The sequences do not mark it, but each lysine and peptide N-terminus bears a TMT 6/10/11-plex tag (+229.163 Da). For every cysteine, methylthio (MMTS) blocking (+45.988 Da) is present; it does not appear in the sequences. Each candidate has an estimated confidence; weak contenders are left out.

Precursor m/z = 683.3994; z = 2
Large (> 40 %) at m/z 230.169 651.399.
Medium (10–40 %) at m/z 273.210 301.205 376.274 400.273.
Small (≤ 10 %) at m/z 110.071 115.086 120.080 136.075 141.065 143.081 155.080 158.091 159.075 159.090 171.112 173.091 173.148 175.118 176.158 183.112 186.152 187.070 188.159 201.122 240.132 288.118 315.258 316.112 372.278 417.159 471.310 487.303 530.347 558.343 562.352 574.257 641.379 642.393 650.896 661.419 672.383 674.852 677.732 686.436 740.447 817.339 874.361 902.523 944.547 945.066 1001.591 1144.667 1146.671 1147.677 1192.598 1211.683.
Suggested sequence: AVASM(+15.99)VWK (99%)
PTMs: oxidation on M5 | Calculated monoisotopic mass: 1364.7892 Da | Precursor mass error: -3.6 ppm | Share of listed intensity explained: 69% | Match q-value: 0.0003 | Species: Rattus norvegicus | Observed mass: 1364.784 Da | Residues whose order the peaks leave open: none
Interpreted peaks: 159.09 is imm(W), 230.17 is whole tag, 273.21 is a1+, 301.21 is b1+, 372.28 is a2+, 376.27 is y1+, 400.27 is b2+, 471.31 is b3+, 530.35 is a4+, 558.34 is b4+, 562.35 is y2+, 641.38 is b5-CH4SO+, 651.40 is precursor-CH4SO++, 661.42 is y3+, 740.45 is b6-CH4SO+, 902.52 is y6-CH4SO+, 1001.59 is y7-CH4SO+

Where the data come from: The study covers Mus musculus and Rattus norvegicus. Proteins were digested with trypsin. Spectra from Q Exactive HF.